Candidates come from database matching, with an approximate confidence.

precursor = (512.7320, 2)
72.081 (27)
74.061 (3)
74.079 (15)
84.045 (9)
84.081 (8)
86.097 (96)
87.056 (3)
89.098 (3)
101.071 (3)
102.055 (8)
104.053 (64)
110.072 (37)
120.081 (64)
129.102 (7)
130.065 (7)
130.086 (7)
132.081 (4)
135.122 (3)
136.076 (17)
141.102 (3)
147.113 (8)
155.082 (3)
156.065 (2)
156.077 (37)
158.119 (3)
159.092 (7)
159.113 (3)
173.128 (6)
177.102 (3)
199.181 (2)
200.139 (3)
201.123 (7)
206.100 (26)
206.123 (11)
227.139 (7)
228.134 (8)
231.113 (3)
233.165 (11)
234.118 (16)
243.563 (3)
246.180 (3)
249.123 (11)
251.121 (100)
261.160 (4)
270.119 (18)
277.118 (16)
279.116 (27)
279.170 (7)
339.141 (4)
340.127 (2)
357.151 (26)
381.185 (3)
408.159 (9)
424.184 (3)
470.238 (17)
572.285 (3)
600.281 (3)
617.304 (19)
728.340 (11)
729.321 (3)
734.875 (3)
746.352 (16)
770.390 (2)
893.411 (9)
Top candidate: MFEFLSNH (confident)
Modifications: none
Calculated monoisotopic mass: 1023.4484 Da
Precursor error: +1.0 ppm
Explained intensity: 73%
Backbone bonds with an ion: 7 of 7
Source protein: Tricarboxylate transport protein, mitochondrial (SLC25A1, P53007)
Position in protein: 104-111
Species: Homo sapiens
Observed mass: 1023.449 Da
Fragment matches:
y1	156.077
y2	270.119
y3	357.151
y4	470.238
y5	617.304
y6	746.352
y7	893.411
b2	279.116
b3	408.159
y3-H2O	339.141
y3-NH3	340.127
y5-NH3	600.281
y6-H2O	728.340
y6-NH3	729.321
a2	251.121
int(LS-CO)	173.128
int(LS)	201.123
int(FL-CO)	233.165
int(FE-CO)	249.123
int(FL)	261.160
int(FE)	277.118
int(FEF)	424.184
imm(E-H2O)	84.045
imm(L/I)	86.097
imm(N)	87.056
imm(E)	102.055
imm(M)	104.053
imm(H)	110.072
imm(F)	120.081

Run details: Origin (species): Homo sapiens. Steady-state SILAC comparison of autophagy-deficient (Atg5 knockout) and wild-type primary human fibroblasts. Heavy-labeled wild-type cells with vector were mixed 1:1 with unlabeled Atg5-/- cells from quiescent cultures, then fractionated and analyzed by LC-MS/MS. Sample details: run type: fraction series; material: primary fibroblasts, quiescent; genotype: mixed 1:1: Atg5 knockout and wild type with vector; method: SILAC 13C6 Arg/Lys heavy (wild type) vs light (Atg5-/-), high-pH fractionation, Q Exactive; silac mix: heavy wild type plus vector, light Atg5-/-; fraction: fraction 6. The peptide ions were fragmented by HCD.